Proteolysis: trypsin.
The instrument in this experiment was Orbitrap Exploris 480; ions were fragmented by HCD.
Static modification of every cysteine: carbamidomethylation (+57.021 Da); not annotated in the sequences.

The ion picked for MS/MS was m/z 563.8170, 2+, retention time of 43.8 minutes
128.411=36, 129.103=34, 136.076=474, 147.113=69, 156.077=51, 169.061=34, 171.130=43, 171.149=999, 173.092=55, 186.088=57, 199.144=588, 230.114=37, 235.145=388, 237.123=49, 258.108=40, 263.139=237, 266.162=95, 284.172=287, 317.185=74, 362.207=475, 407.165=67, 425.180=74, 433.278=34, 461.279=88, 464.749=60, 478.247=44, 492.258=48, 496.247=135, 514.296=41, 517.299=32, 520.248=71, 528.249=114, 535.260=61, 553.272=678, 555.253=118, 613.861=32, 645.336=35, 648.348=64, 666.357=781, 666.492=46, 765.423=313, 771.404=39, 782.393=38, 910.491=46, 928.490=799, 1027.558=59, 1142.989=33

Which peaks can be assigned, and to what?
[(147.11, "y1 +K"), (284.17, "y2 +H"), (496.25, "y4 +PD"), (553.27, "y5 +G"), (666.36, "y6 +I"), (765.42, "y7 +V"), (928.49, "y8 +Y"), (464.75, "y8(2+)"), (1027.56, "y9 +V"), (199.14, "b2 +VV"), (362.21, "b3 +Y"), (461.28, "b4 +V"), (129.10, "y1-18"), (266.16, "y2-18"), (478.25, "y4-18"), (535.26, "y5-18"), (648.35, "y6-18"), (171.15, "a2"), (433.28, "a4"), (235.15, "VY-28 internal"), (263.14, "VY internal"), (407.17, "GPDH internal"), (136.08, "imm Y")]

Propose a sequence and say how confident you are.
VVYVIGPDHK
Assignment confidence: secure
Not ruled out: nothing close

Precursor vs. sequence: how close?
The calculated value is m/z 563.8164, and the resulting error is +1.1 ppm.